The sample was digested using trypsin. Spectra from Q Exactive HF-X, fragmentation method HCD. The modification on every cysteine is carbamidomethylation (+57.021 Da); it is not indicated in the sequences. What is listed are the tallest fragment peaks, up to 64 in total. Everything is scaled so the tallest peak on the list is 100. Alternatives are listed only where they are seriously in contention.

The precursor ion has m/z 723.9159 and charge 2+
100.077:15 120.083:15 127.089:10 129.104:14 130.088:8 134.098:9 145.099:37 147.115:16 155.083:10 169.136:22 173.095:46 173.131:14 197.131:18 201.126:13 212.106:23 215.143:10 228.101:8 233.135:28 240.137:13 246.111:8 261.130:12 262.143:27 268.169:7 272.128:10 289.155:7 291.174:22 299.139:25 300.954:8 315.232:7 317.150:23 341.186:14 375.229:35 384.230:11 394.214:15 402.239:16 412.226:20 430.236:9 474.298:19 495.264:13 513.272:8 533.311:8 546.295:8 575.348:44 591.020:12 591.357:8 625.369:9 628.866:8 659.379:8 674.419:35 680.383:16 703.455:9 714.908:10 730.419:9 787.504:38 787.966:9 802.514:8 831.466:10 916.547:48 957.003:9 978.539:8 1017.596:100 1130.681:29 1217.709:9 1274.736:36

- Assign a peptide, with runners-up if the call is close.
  {"ATGSLTELVTVLDK": "99%"}

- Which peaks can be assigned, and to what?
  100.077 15 ?
120.083 15 ?
127.089 10 ?
129.104 14 y1-H2O
130.088 8 y1-NH3
134.098 9 ?
145.099 37 a2
147.115 16 y1
155.083 10 b2-H2O
169.136 22 ?
173.095 46 b2
173.131 14 internal SL-CO
197.131 18 internal LT-H2O
201.126 13 internal SL
212.106 23 b3-H2O
215.143 10 internal LT
228.101 8 internal TGS-H2O
233.135 28 ?
240.137 13 ?
246.111 8 internal TGS
261.130 12 ?
262.143 27 y2
268.169 7 ?
272.128 10 ?
289.155 7 a4
291.174 22 ?
299.139 25 b4-H2O
300.954 8 ?
315.232 7 ?
317.150 23 b4
341.186 14 ?
375.229 35 y3
384.230 11 ?
394.214 15 ?
402.239 16 a5
412.226 20 b5-H2O
430.236 9 b5
474.298 19 y4
495.264 13 ?
513.272 8 b6-H2O
533.311 8 ?
546.295 8 ?
575.348 44 y5
591.020 12 ?
591.357 8 ?
625.369 9 ?
628.866 8 y12-H2O++
659.379 8 ?
674.419 35 y6
680.383 16 ?
703.455 9 ?
714.908 10 precursor-H2O++
730.419 9 ?
787.504 38 y7
787.966 9 ?
802.514 8 ?
831.466 10 ?
916.547 48 y8
957.003 9 ?
978.539 8 ?
1017.596 100 y9
1130.681 29 y10
1217.709 9 y11
1274.736 36 y12

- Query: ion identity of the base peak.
  Identity of m/z 1017.596: y9 - the last 9 residues (TELVTVLDK), charge 1+.

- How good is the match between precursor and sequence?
  Against the calculated m/z of 723.9061, the error is +13.5 ppm.